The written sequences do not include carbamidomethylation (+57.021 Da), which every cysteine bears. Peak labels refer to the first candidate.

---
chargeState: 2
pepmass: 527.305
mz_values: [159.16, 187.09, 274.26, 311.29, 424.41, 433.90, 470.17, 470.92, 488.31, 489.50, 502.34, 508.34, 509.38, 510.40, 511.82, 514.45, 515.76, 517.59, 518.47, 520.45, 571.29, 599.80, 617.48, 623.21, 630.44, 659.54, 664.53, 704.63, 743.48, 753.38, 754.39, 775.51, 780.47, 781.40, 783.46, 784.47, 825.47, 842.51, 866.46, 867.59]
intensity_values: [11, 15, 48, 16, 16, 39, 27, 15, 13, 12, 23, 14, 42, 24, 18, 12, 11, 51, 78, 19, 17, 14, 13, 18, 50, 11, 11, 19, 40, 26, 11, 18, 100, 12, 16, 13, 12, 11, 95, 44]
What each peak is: 274.26 -> y2 | 502.34 -> y4 | 630.44 -> y5 | 743.48 -> y6 | 842.51 -> y7 | 311.29 -> b3 | 424.41 -> b4 | 780.47 -> b7 | 518.47 -> prec-18(2+) | 781.40 -> b7 13C
Candidate peptides:
1. NPVLQLDVR (confidence 0.99)
Modifications: none
Calculated mass: 1052.5978 Da
Observed mass: 1052.595 Da
Residues the ladder does not order: N1-P2, L6-D7, V8-R9

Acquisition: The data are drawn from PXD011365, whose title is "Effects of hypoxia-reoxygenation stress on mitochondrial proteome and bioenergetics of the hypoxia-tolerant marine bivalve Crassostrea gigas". Taxon: Magallana gigas. The sample: material: gill mitochondria; extract: phosphoprotein-enriched mitochondrial proteins. Cleavage enzyme: trypsin. The fragment scans are low resolution (about ±0.5 m/z).